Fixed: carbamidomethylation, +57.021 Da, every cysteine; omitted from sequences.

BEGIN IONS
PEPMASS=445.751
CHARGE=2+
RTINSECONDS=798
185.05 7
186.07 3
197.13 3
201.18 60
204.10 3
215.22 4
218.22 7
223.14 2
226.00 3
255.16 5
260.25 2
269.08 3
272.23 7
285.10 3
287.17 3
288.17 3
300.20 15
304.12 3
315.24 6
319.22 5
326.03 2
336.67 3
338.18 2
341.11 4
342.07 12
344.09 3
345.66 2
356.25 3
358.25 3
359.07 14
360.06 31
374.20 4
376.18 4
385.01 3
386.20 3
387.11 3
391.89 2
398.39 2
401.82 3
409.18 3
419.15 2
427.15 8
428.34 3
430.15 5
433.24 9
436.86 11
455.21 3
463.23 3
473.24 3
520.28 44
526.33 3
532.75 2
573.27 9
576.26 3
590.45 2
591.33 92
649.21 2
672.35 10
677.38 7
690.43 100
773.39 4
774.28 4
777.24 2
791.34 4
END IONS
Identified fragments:
218.22 → y2 +AK
319.22 → y3 +T
376.18 → y4 +G
433.24 → y5 +G
520.28 → y6 +S
591.33 → y7 +A
690.43 → y8 +V
201.18 → b2 +SL
300.20 → b3 +V
358.25 → y4-H2O
573.27 → y7-H2O
672.35 → y8-H2O
272.23 → a3
436.86 → precursor-H2O 2+
Best hit: SLVASGGTAK (prob. 99%)
Molecular formula: C37H67N11O14
Monoisotopic mass: 889.4869 Da
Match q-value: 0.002
Species: Mus musculus
Neutral mass: 889.487 Da
Termini: one end was not made by the enzyme
Residues whose order the peaks leave open: S1-L2, A9-K10

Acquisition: The sample derives from Mus musculus. Sample details: material: oncogene-expressing (E1A, HRas G12V) mouse embryonic fibroblasts; genotype: Rnf144b knockdown (shRNA); medium: DMEM with 10% FBS. The sample was digested using trypsin. How were the spectra acquired? On Orbitrap Eclipse, using HCD. Expect fragment mass errors of up to 0.5 m/z.